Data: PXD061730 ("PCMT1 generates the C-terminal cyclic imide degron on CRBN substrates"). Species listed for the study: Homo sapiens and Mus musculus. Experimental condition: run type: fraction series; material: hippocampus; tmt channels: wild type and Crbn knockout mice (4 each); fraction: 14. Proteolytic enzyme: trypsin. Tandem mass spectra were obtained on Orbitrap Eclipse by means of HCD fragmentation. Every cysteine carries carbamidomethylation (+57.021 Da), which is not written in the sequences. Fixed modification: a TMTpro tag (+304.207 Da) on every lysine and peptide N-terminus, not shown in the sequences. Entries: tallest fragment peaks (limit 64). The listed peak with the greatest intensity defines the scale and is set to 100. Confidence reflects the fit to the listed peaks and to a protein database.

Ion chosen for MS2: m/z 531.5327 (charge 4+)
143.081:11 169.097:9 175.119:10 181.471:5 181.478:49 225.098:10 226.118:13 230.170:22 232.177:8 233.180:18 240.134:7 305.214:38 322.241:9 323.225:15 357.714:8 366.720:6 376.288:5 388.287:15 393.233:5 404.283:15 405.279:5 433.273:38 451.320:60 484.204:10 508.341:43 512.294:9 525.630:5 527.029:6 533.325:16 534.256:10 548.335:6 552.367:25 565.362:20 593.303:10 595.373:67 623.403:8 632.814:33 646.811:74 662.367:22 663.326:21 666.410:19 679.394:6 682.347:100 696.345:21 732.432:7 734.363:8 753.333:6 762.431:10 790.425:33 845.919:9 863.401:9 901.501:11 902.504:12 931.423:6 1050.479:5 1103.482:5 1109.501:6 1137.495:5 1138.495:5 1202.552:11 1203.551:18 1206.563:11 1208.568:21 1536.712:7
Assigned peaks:
ion	m/z
y1 +K	451.320
y2 +G	508.341
y3 +S	595.373
y4 +H	732.432
y4 2+	366.720
y12 2+	845.919
b1 +Q	433.273
b2 +C	593.303
b3 +C	753.333
b6 2+ +GTR	534.256
b8 2+ +PQ	646.811
b9 2+ +V	696.345
y4-H2O 2+	357.714
b6-NH3	1050.479
a1	405.279
parent-H2O 4+	527.029
cleaved tag	305.214
Match: QCCGTRPQVHSGK (0.99)
Modifications: only the fixed ones
Chemical formula: C75[13C]14H149N25[15N]4O26S2
Monoisotopic mass: 2122.1021 Da
Explained intensity: 37%
Bonds covered: 9 of 12
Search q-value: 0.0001
Protein match: Proton-coupled zinc antiporter SLC30A1 (Slc30a1, Q60738)
Protein positions: 440-452
Protein's organism: Mus musculus
Measured neutral mass: 2122.102 Da